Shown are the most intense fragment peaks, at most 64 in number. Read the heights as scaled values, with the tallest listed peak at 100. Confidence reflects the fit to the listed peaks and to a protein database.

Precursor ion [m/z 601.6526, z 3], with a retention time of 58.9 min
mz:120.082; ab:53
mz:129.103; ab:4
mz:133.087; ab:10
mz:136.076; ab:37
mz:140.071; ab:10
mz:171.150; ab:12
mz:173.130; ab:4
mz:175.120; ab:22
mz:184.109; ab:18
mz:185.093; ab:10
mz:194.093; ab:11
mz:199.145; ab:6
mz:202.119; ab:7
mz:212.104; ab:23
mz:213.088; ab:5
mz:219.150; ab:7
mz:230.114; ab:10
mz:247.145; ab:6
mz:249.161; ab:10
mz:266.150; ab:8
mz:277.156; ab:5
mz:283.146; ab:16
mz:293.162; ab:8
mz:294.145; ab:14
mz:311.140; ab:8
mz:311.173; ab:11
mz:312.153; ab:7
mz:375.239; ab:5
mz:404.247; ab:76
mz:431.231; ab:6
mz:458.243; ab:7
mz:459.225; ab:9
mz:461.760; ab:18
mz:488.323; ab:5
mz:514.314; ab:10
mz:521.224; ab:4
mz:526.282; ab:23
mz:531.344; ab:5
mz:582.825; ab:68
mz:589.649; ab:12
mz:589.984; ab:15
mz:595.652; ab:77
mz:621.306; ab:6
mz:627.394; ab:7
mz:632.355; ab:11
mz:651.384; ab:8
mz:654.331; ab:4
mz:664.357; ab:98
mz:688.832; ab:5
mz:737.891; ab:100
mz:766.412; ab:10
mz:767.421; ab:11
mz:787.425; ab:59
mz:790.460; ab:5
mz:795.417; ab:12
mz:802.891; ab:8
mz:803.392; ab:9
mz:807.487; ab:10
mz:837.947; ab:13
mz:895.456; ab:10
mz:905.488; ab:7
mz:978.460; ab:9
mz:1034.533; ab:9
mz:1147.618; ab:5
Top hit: QTVFYLEDYLTVRR
Confidence in the match: 99%
Alternative assignments: none found
Modifications: none; Calculated monoisotopic mass: 1801.9363 Da; Error: -0.2 ppm; Bonds covered: 9 of 13; Residues the ladder does not order: Y9-R13
Peak identities: 175.120 y1 +R, 807.487 y6, 404.247 y6^2, 461.760 y7^2 +D, 526.282 y8^2 +E, 582.825 y9^2 +L, 664.357 y10^2 +Y, 737.891 y11^2 +F, 787.425 y12^2 +V, 837.947 y13^2 +T, 230.114 b2 +QT, 514.314 y4-NH3, 627.394 y5-NH3, 790.460 y6-NH3, 905.488 y7-NH3, 1034.533 y8-NH3, 1147.618 y9-NH3, 212.104 b2-H2O, 213.088 b2-NH3, 311.173 b3-H2O, 312.153 b3-NH3, 458.243 b4-H2O, 459.225 b4-NH3, 621.306 b5-H2O, 978.460 b8-H2O, 202.119 a2, 595.652 p-H2O^3, 219.150 internal VF-CO, 247.145 internal VF, 249.161 internal YL-CO, 277.156 internal YL, 283.146 internal FY-CO, 311.140 internal FY, 521.224 internal YLED, 120.082 F immonium, 136.076 Y immonium

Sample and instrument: The material is from Homo sapiens. The protease here was trypsin. Precursors were fragmented using HCD.